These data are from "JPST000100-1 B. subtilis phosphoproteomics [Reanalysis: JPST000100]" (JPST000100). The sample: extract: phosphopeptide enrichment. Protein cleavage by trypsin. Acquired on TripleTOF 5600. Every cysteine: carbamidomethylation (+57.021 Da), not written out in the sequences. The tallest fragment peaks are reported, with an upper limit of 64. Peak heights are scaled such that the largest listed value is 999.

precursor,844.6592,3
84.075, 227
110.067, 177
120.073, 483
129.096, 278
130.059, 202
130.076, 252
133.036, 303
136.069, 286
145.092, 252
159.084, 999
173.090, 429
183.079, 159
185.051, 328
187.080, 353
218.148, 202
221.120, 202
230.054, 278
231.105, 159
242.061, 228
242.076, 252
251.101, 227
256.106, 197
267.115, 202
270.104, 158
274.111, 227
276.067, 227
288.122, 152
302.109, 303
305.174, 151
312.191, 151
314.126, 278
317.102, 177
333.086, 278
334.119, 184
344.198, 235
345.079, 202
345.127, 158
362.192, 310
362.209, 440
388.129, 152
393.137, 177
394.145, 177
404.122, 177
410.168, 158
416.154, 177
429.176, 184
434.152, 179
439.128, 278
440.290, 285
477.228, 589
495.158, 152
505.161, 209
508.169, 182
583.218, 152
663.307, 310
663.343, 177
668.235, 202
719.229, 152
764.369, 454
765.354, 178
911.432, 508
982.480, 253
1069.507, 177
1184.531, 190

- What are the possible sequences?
  TAGCDYSCSWCDSAFTWDGSAK - secure, 99%

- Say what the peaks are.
  y2: 218.148
y4: 362.209
y5: 477.228
y6: 663.307
y7: 764.369
y8: 911.432
y9: 982.480
y10: 1069.507
y11: 1184.531
b2: 173.090
b5: 505.161
b6: 668.235
y4-H2O: 344.198
int. GCD: 333.086
int. CSW: 434.152
int. CDY: 439.128

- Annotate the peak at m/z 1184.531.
  The identity of the m/z 1184.531 peak is y11: the last 11 residues (DSAFTWDGSAK), charge 1+.

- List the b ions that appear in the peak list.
  b2, b5 and b6.

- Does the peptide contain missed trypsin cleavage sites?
  It has none.